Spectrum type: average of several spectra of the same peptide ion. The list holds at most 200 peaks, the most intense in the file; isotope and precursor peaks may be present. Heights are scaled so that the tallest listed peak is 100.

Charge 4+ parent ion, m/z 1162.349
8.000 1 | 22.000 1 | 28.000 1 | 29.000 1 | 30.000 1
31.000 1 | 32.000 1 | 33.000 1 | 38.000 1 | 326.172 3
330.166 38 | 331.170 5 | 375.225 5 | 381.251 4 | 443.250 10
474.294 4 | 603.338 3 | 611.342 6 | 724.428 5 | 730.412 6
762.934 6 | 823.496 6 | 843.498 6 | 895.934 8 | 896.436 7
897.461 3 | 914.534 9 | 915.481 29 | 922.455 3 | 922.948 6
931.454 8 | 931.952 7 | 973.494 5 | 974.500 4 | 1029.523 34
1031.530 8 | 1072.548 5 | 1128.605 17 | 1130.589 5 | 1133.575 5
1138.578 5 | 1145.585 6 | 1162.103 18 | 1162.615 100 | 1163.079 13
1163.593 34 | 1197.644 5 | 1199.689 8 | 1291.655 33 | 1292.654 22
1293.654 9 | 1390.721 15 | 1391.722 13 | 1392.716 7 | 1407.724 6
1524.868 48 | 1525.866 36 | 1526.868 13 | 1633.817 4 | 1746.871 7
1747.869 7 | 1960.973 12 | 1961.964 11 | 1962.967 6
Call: SLELPAIVGTGSVTSQVKN[Deamidated]DDYLILDAVNNQVYVNPTNEVIDK 70%; else SLELPAIVGTGSVTSQVKNDDYLILDAVNN[Deamidated]QVYVNPTNEVIDK 15%; else SLELPAIVGTGSVTSQVKNDDYLILDAVN[Deamidated]NQVYVNPTNEVIDK 5%
The doubt is over which residue is modified.
Taxon: Escherichia coli
Assigned peaks (best match):
ion	m/z
b3	330.166
b3+i	331.170
y3	375.225
internal-PAIV	381.251
b4	443.250
y4	474.294
y5	603.338
b6	611.342
b7	724.428
b8	823.496
y8	915.481
y9	1029.523
b22(2+)	1138.578
y11	1291.655
y11+i	1292.654
y11+2i	1293.654
y12	1390.721
y12+i	1391.722
y12+2i	1392.716
y15	1746.871
y15+i	1747.869

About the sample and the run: This sample is of Escherichia coli origin. Fragmentation: HCD.